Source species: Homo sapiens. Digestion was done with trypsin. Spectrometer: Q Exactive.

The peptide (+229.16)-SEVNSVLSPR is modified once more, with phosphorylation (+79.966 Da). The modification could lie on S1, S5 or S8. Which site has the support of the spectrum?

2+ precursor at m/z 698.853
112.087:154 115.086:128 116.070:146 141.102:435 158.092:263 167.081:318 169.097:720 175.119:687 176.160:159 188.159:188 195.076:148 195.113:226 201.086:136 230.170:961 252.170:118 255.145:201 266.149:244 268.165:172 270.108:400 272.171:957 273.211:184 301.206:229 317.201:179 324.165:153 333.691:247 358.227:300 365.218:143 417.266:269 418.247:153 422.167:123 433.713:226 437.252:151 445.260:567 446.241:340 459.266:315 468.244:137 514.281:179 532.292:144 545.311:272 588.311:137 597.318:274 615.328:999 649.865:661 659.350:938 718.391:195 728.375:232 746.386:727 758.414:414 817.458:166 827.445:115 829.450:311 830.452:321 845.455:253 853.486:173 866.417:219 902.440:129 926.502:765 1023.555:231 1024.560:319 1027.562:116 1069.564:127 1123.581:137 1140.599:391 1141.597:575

Agreement with b5 at 746.386 and b6 at 845.455 is found for S8 but not for S5. The signal assigned to b2 at 446.241, b4 at 659.350 and b5 at 746.386 is compatible with S8 and not with S1. S8 is the modified position, so the peptide reads (+229.16)-SEVNSVLS(+79.97)PR.

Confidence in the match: very strong, 99%
Assignments:
175.119,y1 +R
272.171,y2 +P
317.201,b1 +(+229.16)-S
446.241,b2 +E
545.311,b3 +V
659.350,b4 +N
746.386,b5 +S
845.455,b6 +V
158.092,y1-NH3
255.145,y2-NH3
853.486,y8-H3PO4
728.375,b5-H2O
827.445,b6-H2O
1027.562,b8-H3PO4
418.247,a2
718.391,a5
817.458,a6
649.865,parent-H3PO4(2+)
112.087,immonium R-NH3
230.170,cleaved tag